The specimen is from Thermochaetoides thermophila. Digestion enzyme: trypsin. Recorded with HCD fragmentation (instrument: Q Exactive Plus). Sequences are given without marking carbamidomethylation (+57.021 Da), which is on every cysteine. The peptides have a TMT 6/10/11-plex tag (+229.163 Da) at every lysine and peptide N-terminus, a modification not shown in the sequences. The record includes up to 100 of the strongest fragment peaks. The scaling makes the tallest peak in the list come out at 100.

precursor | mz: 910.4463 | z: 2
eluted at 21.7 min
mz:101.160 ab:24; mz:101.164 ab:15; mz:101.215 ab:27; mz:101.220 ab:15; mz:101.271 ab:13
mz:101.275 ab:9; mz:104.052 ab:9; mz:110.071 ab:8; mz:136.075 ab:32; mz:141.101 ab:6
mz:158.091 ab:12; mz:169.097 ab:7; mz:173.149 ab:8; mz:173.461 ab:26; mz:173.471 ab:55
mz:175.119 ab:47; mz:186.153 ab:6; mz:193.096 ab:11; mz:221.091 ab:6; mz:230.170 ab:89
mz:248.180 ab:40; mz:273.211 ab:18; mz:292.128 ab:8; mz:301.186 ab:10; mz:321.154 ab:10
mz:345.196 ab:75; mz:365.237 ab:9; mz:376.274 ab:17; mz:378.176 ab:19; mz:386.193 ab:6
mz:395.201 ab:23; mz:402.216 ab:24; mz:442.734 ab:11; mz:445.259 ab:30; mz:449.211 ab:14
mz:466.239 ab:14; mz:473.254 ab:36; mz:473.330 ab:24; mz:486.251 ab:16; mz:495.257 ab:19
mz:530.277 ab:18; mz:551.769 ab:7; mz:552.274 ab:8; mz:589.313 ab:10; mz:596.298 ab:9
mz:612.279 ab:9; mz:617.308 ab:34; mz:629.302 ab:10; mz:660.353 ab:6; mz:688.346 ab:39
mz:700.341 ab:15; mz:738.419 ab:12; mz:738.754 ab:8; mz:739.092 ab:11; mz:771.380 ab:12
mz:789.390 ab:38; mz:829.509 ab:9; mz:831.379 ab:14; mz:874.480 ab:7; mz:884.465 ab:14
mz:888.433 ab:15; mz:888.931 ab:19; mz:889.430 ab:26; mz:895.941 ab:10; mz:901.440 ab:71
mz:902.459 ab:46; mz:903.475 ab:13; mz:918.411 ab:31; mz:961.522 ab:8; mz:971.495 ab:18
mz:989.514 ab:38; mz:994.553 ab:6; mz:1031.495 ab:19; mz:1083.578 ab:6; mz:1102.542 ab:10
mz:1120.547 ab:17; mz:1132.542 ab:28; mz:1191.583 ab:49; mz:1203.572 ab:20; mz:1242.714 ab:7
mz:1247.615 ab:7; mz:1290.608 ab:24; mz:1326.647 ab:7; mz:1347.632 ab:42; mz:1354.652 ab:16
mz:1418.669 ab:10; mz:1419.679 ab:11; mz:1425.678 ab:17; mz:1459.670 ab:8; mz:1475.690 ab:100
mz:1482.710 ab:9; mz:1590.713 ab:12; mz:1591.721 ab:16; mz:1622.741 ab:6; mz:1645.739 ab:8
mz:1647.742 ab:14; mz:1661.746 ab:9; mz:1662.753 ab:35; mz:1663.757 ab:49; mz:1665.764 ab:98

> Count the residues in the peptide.
Peptide length = 16 residues.

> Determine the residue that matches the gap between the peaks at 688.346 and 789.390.
Here the gap is 101.044, a match for threonine (T) with its residue mass of 101.048.

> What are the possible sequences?
DGAGSATLSMAYAGYR
Assignment confidence: near certain

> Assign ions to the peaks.
y1: 175.119
y3: 395.201
y4: 466.239
y5: 629.302
y6: 700.341
y7: 831.379
y8: 918.411
y9: 1031.495
y10: 1132.542
y11: 1203.572
y12: 1290.608
y13: 1347.632
y14: 1418.669
y15: 1475.690
b1: 345.196
b2: 402.216
b3: 473.254
b4: 530.277
b5: 617.308
b6: 688.346
b7: 789.390
b9: 989.514
b10: 1120.547
b11: 1191.583
b12: 1354.652
b13: 1425.678
b14: 1482.710
y1-NH3: 158.091
y2-NH3: 321.154
y3-NH3: 378.176
y4-NH3: 449.211
y5-NH3: 612.279
b7-H2O: 771.380
b8-H2O: 884.465
b9-H2O: 971.495
b10-H2O: 1102.542
a3: 445.259
a5: 589.313
a6: 660.353
a12: 1326.647
prec-H2O²⁺: 901.440
int. GY-CO: 193.096
int. GY: 221.091
int. YAG: 292.128
Imm-M: 104.052
Imm-Y: 136.075
intact tag: 230.170
y14 13C: 1419.679